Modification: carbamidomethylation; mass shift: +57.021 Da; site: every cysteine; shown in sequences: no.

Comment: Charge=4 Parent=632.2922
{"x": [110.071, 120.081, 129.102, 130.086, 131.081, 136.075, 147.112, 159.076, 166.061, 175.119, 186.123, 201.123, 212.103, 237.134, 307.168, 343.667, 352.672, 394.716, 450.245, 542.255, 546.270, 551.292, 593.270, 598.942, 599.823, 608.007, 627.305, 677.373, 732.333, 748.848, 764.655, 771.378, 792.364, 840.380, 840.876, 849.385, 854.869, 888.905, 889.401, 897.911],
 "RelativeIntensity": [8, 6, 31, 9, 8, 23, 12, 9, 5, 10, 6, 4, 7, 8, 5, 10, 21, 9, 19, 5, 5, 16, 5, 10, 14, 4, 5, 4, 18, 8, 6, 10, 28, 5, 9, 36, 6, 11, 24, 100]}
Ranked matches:
1. GTGKECVPNSNERYYGYTGAFR | strong, 90%
PTMs: only the fixed ones
Intensity explained: 68%
Cleavages seen: 10 of 21
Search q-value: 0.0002
Protein match: Serotransferrin (TF, Q29443)
Protein's organism: Bos taurus
Residues whose order the peaks leave open: G1-T2, G3-V7, N11-E12, R13-Y15, G16-Y17, G19-F21
Fragment annotation: 120.081: F immonium, 131.081: a2, 136.075: Y immonium, 159.076: b2, 175.119: y1, 186.123: GK internal, 212.103: PN internal, 450.245: y4, 551.292: y5, 598.942: y15+++, 627.305: y10++, 732.333: b7, 748.848: y12++, 771.378: y7, 792.364: y13++, 840.380: y14-H2O++, 840.876: y14-NH3++, 849.385: y14++, 888.905: y15-H2O++, 889.401: y15-NH3++, 897.911: y15++

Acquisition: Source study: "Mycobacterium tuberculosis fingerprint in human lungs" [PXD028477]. Organisms in this study: Homo sapiens and Mycobacterium tuberculosis H37Rv. Recorded for this sample: material: exhaled breath condensate; extract: total protein, trypsin digest. Proteins were digested with trypsin. MS/MS acquired on Q Exactive HF-X.